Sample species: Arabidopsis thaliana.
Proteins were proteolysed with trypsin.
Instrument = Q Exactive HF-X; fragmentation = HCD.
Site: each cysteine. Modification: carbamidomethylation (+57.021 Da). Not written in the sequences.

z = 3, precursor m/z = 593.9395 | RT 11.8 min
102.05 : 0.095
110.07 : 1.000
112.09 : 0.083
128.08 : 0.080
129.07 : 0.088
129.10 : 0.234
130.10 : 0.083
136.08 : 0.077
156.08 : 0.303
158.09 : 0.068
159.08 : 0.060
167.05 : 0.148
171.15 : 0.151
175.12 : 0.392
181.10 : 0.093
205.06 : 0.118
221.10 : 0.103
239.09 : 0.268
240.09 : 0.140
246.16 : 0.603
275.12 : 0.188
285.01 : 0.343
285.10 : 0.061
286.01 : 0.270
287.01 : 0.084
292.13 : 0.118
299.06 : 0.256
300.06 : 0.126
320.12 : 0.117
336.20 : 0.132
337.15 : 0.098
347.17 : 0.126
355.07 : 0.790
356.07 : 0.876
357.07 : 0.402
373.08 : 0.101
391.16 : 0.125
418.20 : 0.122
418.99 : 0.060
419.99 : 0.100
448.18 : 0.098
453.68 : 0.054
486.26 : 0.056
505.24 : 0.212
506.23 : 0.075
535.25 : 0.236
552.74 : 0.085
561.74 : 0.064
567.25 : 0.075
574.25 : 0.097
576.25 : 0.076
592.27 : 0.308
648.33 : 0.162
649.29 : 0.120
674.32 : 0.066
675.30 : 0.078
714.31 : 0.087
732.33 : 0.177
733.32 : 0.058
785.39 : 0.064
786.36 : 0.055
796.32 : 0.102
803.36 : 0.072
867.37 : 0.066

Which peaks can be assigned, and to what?
175.12 = y1, 246.16 = y2, 181.10 = y3^2, 535.25 = y5, 648.33 = y6, 785.39 = y7, 649.29 = y12^2, 336.20 = b3, 158.09 = y1-NH3, 171.15 = a2, 110.07 = immonium H, 112.09 = immonium R-NH3

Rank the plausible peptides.
VVHM(ox)HGACSHLSSDAR
Match confidence: 99%